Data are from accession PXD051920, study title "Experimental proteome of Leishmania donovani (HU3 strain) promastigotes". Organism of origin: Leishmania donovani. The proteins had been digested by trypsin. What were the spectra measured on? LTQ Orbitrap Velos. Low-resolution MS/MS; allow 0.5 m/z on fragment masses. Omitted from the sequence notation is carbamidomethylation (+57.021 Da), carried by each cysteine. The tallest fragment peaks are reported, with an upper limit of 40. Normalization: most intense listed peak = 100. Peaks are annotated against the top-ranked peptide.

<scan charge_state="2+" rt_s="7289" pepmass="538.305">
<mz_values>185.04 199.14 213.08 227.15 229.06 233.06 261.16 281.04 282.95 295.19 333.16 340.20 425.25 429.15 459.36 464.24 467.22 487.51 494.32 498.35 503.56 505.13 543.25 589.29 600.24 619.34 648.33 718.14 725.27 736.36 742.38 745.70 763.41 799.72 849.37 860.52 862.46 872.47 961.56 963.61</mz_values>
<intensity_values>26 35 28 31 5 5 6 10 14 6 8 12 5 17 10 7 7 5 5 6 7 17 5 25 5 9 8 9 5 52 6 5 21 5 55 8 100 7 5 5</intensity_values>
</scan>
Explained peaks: {"y4+": 429.15, "y5+": 589.29, "y5++": 295.19, "y6+": 736.36, "y7+": 849.37, "y7++": 425.25, "b2+": 227.15, "b3+": 340.20, "b7+": 872.47, "a2+": 199.14, "a4+": 459.36, "a5+": 619.34}
Sequences that fit:
1. LLLFCPQGK, 0.99
Mods: only the fixed ones
Chemical formula: C50H82N12O12S
Theoretical neutral mass: 1074.5896 Da
Matched intensity: 44%
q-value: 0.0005
Neutral mass: 1074.595 Da
Residues the ladder does not order: P6-Q7, G8-K9